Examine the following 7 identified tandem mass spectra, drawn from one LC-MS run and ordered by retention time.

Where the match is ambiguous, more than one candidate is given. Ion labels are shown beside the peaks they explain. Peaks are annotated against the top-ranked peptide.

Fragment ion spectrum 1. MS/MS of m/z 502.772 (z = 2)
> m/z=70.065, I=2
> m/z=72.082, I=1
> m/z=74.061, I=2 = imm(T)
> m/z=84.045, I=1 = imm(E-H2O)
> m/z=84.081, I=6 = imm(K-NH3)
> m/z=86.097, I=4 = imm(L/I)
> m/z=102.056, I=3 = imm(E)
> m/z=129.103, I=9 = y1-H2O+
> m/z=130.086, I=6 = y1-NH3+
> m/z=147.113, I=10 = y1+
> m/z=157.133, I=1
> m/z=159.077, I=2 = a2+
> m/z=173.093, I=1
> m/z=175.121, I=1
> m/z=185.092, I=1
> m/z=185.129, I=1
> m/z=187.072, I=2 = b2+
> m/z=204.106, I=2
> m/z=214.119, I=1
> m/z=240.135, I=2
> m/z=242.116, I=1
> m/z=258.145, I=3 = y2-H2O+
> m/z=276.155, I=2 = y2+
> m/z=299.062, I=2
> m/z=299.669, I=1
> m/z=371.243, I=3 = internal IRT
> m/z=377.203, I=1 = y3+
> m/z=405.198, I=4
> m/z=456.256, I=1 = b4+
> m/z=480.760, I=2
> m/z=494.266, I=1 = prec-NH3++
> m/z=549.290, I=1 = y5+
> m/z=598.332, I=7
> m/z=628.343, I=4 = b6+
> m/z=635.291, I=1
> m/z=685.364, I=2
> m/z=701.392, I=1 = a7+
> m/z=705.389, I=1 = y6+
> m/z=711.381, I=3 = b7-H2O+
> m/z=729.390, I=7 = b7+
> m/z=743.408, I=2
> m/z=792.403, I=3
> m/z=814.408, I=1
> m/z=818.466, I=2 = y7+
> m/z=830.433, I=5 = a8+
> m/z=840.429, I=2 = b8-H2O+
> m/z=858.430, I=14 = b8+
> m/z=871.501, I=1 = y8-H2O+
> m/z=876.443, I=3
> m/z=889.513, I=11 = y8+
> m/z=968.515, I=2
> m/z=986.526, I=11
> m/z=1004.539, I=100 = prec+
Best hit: DAIRTATEK - secure
Molecular formula: C41H73N13O16
Measured neutral mass: 1003.529 Da
Order not fixed by the main ion series: T5-A6

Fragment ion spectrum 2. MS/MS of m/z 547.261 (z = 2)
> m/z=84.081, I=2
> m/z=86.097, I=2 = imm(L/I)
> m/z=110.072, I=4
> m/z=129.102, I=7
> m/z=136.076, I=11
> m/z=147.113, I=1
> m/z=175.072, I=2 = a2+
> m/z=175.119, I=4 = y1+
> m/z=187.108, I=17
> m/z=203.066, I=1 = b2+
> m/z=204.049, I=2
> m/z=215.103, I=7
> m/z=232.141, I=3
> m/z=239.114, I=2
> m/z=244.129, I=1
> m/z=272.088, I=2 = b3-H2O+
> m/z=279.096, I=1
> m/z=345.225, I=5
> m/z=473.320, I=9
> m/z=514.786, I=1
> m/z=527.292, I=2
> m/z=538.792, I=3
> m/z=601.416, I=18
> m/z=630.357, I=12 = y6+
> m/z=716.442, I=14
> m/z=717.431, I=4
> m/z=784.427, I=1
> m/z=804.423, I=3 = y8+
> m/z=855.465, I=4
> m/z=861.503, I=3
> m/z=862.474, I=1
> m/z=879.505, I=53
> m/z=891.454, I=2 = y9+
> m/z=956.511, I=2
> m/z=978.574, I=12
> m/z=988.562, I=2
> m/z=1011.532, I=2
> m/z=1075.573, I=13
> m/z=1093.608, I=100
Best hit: DSSSSPSGTLR - probable
Molecular formula: C42H72N14O20
Measured neutral mass: 1092.507 Da
Order not fixed by the main ion series: D1-S2, P6-L10

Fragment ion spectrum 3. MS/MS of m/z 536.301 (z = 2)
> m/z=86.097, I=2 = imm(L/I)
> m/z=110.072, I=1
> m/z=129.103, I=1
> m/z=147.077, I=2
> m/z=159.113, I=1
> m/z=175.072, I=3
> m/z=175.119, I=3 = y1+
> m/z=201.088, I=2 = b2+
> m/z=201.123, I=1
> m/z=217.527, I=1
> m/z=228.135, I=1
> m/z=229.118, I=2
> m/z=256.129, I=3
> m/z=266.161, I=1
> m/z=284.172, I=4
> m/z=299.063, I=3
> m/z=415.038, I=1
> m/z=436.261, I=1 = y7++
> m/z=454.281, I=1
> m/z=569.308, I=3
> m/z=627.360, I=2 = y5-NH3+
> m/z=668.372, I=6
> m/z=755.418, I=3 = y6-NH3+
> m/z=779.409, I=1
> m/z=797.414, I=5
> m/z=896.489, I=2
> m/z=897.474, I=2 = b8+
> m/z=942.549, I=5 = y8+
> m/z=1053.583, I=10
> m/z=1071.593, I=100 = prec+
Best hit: EAVQALRER - probable
Molecular formula: C44H78N16O15
Measured neutral mass: 1070.587 Da
Order not fixed by the main ion series: V3-E8
Probably co-isolated: SSVEVDAVHK, 2+, precursor 535.78. Ions: 175.07: b2+; 284.17: y2+; 454.28: y4+; 569.31: y5+; 668.37: y6+; 797.41: y7+; 896.49: y8+

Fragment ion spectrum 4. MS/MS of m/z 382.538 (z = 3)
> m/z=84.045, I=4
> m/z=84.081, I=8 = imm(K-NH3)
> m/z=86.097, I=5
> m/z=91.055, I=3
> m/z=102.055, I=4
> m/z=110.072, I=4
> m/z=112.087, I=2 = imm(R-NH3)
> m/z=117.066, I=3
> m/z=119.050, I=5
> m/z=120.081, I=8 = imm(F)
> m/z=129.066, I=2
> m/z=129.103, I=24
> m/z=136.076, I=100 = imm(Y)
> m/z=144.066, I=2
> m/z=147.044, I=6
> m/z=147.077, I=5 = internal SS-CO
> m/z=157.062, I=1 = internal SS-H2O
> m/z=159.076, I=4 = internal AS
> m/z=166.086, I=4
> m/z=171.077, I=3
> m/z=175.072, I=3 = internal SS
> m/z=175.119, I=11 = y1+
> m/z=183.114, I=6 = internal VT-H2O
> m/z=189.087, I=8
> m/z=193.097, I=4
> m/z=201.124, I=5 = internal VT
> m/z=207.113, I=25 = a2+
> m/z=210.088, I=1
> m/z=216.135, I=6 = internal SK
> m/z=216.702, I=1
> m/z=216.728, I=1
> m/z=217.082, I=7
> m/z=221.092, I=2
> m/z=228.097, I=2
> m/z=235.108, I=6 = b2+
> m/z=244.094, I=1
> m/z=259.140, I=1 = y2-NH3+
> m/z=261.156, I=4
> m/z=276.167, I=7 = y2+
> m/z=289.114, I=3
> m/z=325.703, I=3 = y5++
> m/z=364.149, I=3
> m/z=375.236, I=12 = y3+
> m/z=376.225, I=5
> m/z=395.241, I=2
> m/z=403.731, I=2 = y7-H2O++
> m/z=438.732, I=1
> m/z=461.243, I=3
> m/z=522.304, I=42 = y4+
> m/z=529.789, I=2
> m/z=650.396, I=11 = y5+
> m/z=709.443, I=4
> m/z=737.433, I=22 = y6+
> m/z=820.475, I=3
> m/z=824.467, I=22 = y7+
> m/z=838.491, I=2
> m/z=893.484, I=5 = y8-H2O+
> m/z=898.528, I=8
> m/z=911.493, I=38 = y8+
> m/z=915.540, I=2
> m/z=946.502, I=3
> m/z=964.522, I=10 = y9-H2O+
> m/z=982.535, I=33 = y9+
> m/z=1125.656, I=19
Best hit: YASSSKFVTR - secure
Molecular formula: C51H80N14O16
Measured neutral mass: 1144.592 Da
Order not fixed by the main ion series: none

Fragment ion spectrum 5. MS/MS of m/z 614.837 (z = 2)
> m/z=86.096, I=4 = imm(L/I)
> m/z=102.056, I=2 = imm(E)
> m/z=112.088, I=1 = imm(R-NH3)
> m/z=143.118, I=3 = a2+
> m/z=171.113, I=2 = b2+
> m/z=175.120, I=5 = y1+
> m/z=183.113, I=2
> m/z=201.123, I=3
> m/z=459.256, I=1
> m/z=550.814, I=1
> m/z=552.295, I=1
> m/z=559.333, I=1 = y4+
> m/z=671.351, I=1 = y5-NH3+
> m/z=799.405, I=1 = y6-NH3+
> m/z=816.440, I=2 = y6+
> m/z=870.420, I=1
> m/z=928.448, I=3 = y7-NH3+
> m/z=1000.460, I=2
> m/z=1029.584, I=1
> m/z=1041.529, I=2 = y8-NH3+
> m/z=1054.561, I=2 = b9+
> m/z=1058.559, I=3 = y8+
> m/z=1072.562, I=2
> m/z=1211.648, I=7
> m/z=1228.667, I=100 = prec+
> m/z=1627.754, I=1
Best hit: AVIEQEVRER - probable
Molecular formula: C51H89N17O18
Measured neutral mass: 1227.659 Da
Order not fixed by the main ion series: A1-V2, I3-E4, Q5-E6, V7-E9

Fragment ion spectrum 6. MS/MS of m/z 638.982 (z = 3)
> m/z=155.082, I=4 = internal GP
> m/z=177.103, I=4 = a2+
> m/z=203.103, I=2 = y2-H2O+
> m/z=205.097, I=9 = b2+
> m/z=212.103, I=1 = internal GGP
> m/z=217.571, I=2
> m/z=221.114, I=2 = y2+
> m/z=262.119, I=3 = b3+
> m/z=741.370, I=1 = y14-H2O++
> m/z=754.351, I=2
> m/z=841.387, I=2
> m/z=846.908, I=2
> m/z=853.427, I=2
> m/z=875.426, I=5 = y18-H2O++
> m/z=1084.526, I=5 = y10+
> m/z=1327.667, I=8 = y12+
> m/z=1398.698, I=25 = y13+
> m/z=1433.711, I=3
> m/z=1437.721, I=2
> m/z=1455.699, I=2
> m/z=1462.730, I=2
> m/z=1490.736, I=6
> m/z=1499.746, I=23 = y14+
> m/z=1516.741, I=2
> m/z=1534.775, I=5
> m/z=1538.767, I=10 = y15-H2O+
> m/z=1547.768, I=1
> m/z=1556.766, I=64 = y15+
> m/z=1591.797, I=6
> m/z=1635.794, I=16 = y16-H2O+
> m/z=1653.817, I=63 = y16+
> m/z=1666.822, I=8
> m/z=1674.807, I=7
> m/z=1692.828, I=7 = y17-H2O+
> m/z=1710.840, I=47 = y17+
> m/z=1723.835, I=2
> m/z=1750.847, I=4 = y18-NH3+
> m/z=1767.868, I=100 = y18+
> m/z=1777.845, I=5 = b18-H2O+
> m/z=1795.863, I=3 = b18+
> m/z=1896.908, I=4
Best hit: FGGPGTASRPSSSRSYVTT - secure
Molecular formula: C81H127N25O29
Measured neutral mass: 1913.924 Da
Order not fixed by the main ion series: S8-R9, P10-V17

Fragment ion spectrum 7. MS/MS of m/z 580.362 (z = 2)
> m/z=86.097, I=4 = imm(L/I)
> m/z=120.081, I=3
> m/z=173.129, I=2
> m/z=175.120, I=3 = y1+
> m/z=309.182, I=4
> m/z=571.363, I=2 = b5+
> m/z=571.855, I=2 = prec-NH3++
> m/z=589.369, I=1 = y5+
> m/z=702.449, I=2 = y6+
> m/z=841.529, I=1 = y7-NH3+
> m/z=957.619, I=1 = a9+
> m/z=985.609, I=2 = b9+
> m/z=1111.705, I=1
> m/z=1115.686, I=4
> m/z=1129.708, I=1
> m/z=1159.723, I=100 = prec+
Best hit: STIRLLTSLR - probable
Molecular formula: C50H94N16O15
Measured neutral mass: 1158.709 Da
Order not fixed by the main ion series: S1-R4, L6-L9

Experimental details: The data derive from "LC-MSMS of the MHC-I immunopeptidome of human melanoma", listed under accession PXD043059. The sample analysed here came from Homo sapiens. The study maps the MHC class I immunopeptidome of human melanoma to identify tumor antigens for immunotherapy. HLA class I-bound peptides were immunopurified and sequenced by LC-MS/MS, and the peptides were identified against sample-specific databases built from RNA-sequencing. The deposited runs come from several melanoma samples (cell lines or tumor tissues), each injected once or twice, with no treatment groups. Sample details: extract: MHC class I immunoprecipitated peptides. Digestion enzyme: none used. The mass spectrometer used for acquisition was orbitrap.